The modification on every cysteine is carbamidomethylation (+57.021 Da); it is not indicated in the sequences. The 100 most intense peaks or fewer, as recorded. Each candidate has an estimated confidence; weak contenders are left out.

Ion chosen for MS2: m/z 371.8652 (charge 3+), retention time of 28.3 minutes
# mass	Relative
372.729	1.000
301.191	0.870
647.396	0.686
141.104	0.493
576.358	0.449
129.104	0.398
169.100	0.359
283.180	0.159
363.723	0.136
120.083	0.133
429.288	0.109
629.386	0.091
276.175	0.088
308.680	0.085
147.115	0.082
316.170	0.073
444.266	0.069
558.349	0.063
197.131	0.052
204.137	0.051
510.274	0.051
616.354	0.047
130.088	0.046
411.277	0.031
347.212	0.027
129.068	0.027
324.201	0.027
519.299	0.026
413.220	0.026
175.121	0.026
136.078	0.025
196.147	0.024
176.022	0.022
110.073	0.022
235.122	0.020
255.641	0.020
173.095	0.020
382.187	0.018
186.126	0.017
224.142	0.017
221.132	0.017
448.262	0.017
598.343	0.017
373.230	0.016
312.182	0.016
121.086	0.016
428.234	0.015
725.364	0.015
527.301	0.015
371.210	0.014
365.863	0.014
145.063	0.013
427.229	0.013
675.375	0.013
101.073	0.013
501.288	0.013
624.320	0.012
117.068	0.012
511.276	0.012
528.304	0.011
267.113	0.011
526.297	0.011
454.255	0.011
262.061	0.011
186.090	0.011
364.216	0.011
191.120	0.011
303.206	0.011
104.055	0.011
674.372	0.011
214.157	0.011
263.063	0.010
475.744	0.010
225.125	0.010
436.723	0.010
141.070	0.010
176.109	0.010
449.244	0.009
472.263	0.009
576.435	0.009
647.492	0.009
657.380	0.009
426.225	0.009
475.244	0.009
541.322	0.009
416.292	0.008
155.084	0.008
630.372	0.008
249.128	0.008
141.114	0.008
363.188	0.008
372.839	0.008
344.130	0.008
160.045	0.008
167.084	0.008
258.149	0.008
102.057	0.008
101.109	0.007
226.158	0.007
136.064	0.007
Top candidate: QIFTNPHEK
Confidence: 0.90
Other possibilities: none close
Modified residues: none; Precursor mass error: +11.0 ppm; Cleavages seen: 6 of 8; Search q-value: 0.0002; Organism: Carnobacterium divergens; Residues the ladder does not order: Q1-I2, H7-E8
Peak assignments: a1 = 101.073, Imm-K = 101.109, Imm-E = 102.057, Imm-H = 110.073, Imm-F = 120.083, Imm-F isotope = 121.086, y1-H2O = 129.104, y1-NH3 = 130.088, y1 = 147.115, a2 = 214.157, b2-H2O = 224.142, b2-NH3 = 225.125, y4++ = 255.641, y2-H2O = 258.149, y6++ = 363.188, prec-H2O+++ = 365.863, y3 = 413.220, y7++ = 436.723, b4-H2O = 472.263, y4 = 510.274, y4 isotope = 511.276, y5 = 624.320, y6 = 725.364

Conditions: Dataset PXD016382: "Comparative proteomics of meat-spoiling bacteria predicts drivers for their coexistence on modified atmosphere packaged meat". The sample: material: bacterial cells; medium: meat simulation medium; time: exponential growth phase. The digest was prepared with trypsin. Acquisition details: instrument Q Exactive HF-X, fragmentation HCD.